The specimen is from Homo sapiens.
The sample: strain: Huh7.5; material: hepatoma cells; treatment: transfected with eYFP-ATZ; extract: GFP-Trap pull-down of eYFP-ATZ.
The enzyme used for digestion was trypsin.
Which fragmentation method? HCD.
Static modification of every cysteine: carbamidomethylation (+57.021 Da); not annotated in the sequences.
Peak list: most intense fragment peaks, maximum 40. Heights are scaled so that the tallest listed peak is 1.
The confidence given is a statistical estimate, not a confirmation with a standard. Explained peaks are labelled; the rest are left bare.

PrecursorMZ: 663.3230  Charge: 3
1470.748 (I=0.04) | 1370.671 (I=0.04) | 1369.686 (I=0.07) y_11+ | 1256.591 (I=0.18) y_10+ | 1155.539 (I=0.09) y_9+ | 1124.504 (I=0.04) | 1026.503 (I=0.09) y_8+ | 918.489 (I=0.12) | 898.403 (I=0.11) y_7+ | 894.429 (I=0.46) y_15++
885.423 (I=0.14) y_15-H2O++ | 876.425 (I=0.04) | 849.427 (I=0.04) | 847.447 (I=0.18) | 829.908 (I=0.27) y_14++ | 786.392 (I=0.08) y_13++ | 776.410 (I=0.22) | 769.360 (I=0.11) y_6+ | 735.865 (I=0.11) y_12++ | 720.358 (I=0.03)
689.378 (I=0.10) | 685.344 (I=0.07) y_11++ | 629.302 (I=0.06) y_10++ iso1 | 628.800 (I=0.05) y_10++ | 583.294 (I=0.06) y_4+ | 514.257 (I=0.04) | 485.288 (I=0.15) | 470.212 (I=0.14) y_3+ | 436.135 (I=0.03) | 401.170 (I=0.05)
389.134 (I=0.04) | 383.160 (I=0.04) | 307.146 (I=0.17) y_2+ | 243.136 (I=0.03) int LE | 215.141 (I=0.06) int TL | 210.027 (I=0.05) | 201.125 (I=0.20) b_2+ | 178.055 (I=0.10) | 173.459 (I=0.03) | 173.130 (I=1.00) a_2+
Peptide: SLESTTLTEKEGEIYCK
P(correct): 0.99
Modified residues: only the fixed ones | Calculated monoisotopic mass: 1986.9456 Da | Precursor mass error: +0.8 ppm | Bond coverage: 13 of 16 | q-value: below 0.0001 | Protein match: Cysteine and glycine-rich protein 2 (CSRP2, Q16527) | Residues: 152-168 | Organism: Homo sapiens | Neutral mass: 1986.947 Da